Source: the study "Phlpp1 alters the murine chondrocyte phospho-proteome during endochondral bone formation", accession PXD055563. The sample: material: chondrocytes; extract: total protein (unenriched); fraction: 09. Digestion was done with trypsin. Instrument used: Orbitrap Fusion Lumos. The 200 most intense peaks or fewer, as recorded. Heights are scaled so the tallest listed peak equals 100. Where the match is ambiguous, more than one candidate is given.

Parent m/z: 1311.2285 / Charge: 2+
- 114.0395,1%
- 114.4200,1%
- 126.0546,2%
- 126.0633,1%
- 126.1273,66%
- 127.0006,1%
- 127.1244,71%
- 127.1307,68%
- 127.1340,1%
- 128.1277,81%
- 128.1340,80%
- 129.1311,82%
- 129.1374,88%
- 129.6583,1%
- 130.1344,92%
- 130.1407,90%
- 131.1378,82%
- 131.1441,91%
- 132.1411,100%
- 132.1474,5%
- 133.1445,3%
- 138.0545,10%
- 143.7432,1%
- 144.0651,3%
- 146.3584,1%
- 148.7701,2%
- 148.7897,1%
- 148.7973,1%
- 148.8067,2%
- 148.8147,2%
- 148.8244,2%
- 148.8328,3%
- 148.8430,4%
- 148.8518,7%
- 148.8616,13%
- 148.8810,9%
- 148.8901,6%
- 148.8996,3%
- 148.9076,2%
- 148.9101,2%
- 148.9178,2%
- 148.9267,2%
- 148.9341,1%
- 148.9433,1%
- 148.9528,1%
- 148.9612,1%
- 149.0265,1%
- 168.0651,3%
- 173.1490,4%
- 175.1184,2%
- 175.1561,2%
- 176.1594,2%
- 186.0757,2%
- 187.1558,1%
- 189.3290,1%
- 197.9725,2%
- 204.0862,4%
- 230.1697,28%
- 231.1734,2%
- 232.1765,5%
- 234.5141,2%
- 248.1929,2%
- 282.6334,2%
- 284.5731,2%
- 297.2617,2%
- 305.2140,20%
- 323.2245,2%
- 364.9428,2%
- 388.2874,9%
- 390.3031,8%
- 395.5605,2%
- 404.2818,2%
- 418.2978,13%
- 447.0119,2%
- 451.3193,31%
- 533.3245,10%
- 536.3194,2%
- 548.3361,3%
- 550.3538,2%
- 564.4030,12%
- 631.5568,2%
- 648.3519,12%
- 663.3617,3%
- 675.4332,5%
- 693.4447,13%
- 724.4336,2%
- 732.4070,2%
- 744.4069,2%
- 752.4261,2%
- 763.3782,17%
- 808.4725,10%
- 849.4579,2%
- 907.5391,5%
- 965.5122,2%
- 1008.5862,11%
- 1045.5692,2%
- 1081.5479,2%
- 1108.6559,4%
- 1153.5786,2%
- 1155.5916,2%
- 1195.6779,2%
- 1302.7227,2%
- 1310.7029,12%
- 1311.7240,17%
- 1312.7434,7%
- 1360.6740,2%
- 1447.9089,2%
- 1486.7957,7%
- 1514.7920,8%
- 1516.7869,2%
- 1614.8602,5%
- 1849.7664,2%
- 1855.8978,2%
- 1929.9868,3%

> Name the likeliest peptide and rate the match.
(tmtpro)-IDDDK(tmtpro)DGFVTVDELK(tmtpro) (0.99)

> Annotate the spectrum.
{"126.1273": "tag reporter", "127.1244": "tag reporter", "127.1307": "tag reporter", "127.1340": "tag reporter", "128.1277": "tag reporter", "128.1340": "tag reporter", "129.1311": "tag reporter", "129.1374": "tag reporter", "130.1344": "tag reporter", "130.1407": "tag reporter", "131.1378": "tag reporter", "131.1441": "tag reporter", "132.1411": "tag reporter", "132.1474": "tag reporter", "133.1445": "tag reporter", "305.2140": "intact tag", "390.3031": "a1", "418.2978": "b1", "451.3193": "y1", "533.3245": "b2", "564.4030": "y2", "648.3519": "b3", "663.3617": "internal-DDK(tmtpro)", "675.4332": "y3-H2O", "693.4447": "y3", "752.4261": "internal-K(tmtpro)DGF", "763.3782": "b4", "808.4725": "y4", "907.5391": "y5", "1008.5862": "y6", "1195.6779": "b5", "1302.7227": "p-NH3²⁺", "1486.7957": "a8", "1514.7920": "b8"}

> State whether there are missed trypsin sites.
n = 1; after K5.